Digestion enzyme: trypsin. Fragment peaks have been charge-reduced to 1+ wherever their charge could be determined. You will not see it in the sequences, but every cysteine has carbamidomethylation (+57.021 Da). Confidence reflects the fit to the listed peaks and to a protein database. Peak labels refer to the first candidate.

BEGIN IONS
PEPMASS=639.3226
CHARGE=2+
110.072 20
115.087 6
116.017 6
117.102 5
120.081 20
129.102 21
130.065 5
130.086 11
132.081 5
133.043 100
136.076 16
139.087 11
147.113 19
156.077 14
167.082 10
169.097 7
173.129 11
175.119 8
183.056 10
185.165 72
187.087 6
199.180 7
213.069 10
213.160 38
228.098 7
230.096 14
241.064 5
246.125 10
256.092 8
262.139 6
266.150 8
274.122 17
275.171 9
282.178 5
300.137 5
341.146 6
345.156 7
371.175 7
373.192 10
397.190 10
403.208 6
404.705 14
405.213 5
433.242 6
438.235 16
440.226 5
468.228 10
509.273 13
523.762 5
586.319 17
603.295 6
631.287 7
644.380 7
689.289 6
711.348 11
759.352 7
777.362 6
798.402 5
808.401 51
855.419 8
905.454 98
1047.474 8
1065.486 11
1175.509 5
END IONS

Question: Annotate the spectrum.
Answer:
m/z 147.113: y1
m/z 275.171: y3
m/z 438.235: y4
m/z 509.273: y5
m/z 711.348: y7
m/z 808.401: y8
m/z 404.705: y8 2+
m/z 905.454: y9
m/z 1065.486: y10
m/z 213.160: b2
m/z 373.192: b3
m/z 129.102: y1-H2O
m/z 130.086: y1-NH3
m/z 185.165: a2
m/z 169.097: int(PA)
m/z 266.150: int(PPA)
m/z 274.122: int(AMA)
m/z 300.137: int(PAM)
m/z 371.175: int(PAMA)
m/z 397.190: int(PPAM)
m/z 468.228: int(PPAMA)
m/z 631.287: int(PPAMAY)
m/z 133.043: imm(C(cam))
m/z 136.076: imm(Y)

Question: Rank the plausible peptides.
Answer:
#1 IVCPPAMAYGAK, probability 99%

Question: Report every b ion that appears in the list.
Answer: b2 and b3.

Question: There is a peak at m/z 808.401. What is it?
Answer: That's y8 at m/z 808.401, in other words the last 8 residues (PAMAYGAK), charge 1+.